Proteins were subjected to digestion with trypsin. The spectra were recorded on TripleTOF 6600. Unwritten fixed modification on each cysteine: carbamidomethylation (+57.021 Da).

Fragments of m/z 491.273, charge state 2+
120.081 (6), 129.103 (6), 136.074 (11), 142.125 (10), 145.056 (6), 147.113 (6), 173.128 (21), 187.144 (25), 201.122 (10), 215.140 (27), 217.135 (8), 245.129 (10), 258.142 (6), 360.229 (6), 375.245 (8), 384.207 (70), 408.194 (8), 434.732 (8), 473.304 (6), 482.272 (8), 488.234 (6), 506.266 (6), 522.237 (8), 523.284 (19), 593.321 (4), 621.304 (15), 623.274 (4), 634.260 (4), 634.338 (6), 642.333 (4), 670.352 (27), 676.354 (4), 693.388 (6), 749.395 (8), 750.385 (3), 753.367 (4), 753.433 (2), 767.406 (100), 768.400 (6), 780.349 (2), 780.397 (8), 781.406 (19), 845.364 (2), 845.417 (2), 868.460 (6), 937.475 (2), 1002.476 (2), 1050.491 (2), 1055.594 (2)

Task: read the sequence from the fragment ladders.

In neutral form, the 2+ precursor at m/z 491.273 has a mass of 980.531 Da.

y-ion series, C-terminus onward, starting at 19.018 (water plus a proton):
y1 147.113: +128.095 = K
y3 360.229: +213.116 = perhaps G + R, or N + V (order unknown)
y4 523.284: +163.055 = Y
y5 670.352: +147.068 = F
y6 767.406: +97.054 = P
y7 868.460: +101.054 = T
The last y ion falls 113.08 short of MH+, which corresponds to L/I

Partial sequence: LTPFY[gap 213.116]K. Read L as L or I.

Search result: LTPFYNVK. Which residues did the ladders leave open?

213.116 Da is NV, whose residues add up to 213.111.
The peptide's calculated mass is 980.533 Da.

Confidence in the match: 0.99
Marked peaks: 147.113 [y1+], 360.229 [y3+], 523.284 [y4+], 670.352 [y5+], 767.406 [y6+], 384.207 [y6++], 868.460 [y7+], 434.732 [y7++], 215.140 [b2+], 129.103 [y1-H2O+], 506.266 [y4-NH3+], 750.385 [y6-NH3+], 187.144 [a2+], 482.272 [prec-H2O++], 217.135 [int(PF-CO)], 245.129 [int(PF)], 408.194 [int(PFY)], 522.237 [int(PFYN)], 621.304 [int(PFYNV)], 120.081 [immonium F], 136.074 [immonium Y]